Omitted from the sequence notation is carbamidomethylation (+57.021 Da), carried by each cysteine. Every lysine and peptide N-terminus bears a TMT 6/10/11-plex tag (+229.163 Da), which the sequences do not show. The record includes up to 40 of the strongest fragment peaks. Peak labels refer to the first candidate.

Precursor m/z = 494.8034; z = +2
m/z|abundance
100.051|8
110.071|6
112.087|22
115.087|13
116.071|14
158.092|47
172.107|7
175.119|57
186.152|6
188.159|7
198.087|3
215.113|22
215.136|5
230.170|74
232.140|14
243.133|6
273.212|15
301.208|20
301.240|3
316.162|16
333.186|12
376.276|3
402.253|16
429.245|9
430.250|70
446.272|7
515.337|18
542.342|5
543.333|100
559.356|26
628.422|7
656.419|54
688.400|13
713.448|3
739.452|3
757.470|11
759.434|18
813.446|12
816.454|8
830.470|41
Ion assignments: imm R-17 112.09, y1-17 158.09, y1 175.12, y2-17 215.11, intact tag 230.17, y2 232.14, EL internal 243.13, a1 273.21, b1 301.21, y3-17 316.16, y3 333.19, a2 402.25, y4-17 429.25, b2 430.25, y4 446.27, a3 515.34, b3 543.33, y5 559.36, a4 628.42, b4 656.42, y6 688.40, b5-18 739.45, b5 757.47
Putative peptide: AELLTGR
Estimated confidence: 0.99
Monoisotopic mass: 987.5916 Da
Error: +0.7 ppm
Intensity explained: 80%
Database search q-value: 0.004
Species: Homo sapiens
Neutral mass: 987.592 Da
Termini: one end was not made by the enzyme
Order taken from the database: none

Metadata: The origin of the sample is Homo sapiens. Sample conditions: material: lysate mix of HEK293, K-562, HepG2 cells and placenta; method: kinobeads pull-down, TMT labelled. Enzyme used for proteolysis: trypsin.